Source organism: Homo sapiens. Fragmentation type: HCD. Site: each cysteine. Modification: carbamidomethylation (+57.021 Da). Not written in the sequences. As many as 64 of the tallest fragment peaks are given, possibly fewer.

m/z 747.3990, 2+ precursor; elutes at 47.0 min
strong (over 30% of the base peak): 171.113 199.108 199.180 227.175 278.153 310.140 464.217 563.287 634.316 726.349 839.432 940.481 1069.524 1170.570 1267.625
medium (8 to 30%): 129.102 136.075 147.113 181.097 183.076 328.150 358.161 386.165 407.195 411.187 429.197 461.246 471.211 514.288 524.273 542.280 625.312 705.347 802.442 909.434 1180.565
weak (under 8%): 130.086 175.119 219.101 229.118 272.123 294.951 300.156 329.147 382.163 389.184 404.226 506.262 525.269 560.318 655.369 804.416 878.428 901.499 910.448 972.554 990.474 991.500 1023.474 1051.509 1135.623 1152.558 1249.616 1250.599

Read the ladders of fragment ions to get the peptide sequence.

Since the precursor at m/z 747.3990 has charge 2+, its neutral mass is 1492.783 Da.

The y ladder begins at 19.018 (water plus a proton) and is read from the C-terminus:
y1 147.113: +128.095 = K
y2 278.153: +131.040 = M
y3 407.195: +129.042 = E
y4 464.217: +57.022 = G
y5 563.287: +99.070 = V
y6 726.349: +163.062 = Y
y7 839.432: +113.083 = L/I
y8 940.481: +101.049 = T
y9 1069.524: +129.043 = E
y10 1170.570: +101.046 = T
y11 1267.625: +97.055 = P
From the final y ion to the whole peptide (MH+): 226.17 = maybe L/I + L/I

Here is the b series, read from the N-terminus and starting from a proton (1.007):
b2 227.175: +226.168 = maybe L/I + L/I
b? 655.369: +428.194 = unidentified residues

Result: <gap 226.168>PTETLYVGEMK, incomplete where a mass is shown. L = Leu or Ile.

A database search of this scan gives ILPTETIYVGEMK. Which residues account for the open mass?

226.168: IL, 226.168 by calculation
Peptide mass: 1492.785 Da (calculated).

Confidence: near certain
Explained peaks: 147.113 = y1 +K, 278.153 = y2 +M, 407.195 = y3 +E, 464.217 = y4 +G, 563.287 = y5 +V, 726.349 = y6 +Y, 839.432 = y7 +I, 940.481 = y8 +T, 1069.524 = y9 +E, 1170.570 = y10 +T, 1267.625 = y11 +P, 634.316 = y11^2, 227.175 = b2 +IL, 655.369 = b6, 129.102 = y1-18, 130.086 = y1-17, 389.184 = y3-18, 1051.509 = y9-18, 1152.558 = y10-18, 1249.616 = y11-18, 1250.599 = y11-17, 625.312 = y11-18^2, 199.180 = a2, 171.113 = int(PT-28), 181.097 = int(PT-18), 199.108 = int(PT), 310.140 = int(PTE-18), 328.150 = int(PTE), 429.197 = int(PTET), 542.280 = int(PTETI), 705.347 = int(PTETIY), 136.075 = imm Y